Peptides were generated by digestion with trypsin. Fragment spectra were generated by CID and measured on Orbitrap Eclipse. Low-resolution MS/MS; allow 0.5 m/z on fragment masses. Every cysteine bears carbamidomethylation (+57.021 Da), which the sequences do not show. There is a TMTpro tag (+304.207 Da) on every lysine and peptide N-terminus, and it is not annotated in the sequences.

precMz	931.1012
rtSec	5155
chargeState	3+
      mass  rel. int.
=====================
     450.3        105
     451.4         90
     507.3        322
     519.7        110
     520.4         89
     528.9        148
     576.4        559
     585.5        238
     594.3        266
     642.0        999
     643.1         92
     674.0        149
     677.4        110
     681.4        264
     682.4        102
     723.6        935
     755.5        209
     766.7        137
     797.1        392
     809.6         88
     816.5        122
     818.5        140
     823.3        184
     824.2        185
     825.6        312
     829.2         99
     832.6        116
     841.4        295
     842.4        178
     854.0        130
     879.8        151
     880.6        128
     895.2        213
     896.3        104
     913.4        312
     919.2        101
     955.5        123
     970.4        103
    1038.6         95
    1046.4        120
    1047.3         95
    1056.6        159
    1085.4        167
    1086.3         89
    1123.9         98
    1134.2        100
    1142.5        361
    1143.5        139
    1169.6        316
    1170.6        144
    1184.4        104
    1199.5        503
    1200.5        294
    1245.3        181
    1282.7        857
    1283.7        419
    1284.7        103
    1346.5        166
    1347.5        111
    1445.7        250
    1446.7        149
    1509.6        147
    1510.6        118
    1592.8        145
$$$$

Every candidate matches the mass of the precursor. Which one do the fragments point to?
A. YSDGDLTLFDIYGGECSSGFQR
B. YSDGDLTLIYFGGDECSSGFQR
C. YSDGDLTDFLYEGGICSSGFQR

Result: B, YSDGDLTLIYFGGDECSSGFQR. Matching the b and y ions to the spectrum gives 11 for A, 20 for B and 9 for C.

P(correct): 0.99
Fragment assignments: 450.3 y3 +FQR | 507.3 y4 +G | 594.3 y5 +S | 681.4 y6 +S | 841.4 y7 +C | 970.4 y8 +E | 1085.4 y9 +D | 1142.5 y10 +G | 1199.5 y11 +G | 1346.5 y12 +F | 674.0 y12++ | 1509.6 y13 +Y | 755.5 y13++ | 919.2 y16++ +TLI | 955.5 b6 | 1056.6 b7 +T | 1169.6 b8 +L | 1282.7 b9 +I | 642.0 b9++ | 1445.7 b10 +Y | 723.6 b10++ | 1592.8 b11 +F | 797.1 b11++ | 825.6 b12++ +G | 854.0 b13++ +G | 1245.3 b20++ | 1038.6 b7-H2O | 816.5 b12-H2O++ | 1134.2 b18-H2O++ | 682.4 y6 isotope | 1086.3 y9 isotope | 1143.5 y10 isotope | 1170.6 b8 isotope | 1200.5 y11 isotope | 1283.7 b9 isotope | 1347.5 y12 isotope | 1446.7 b10 isotope | 1510.6 y13 isotope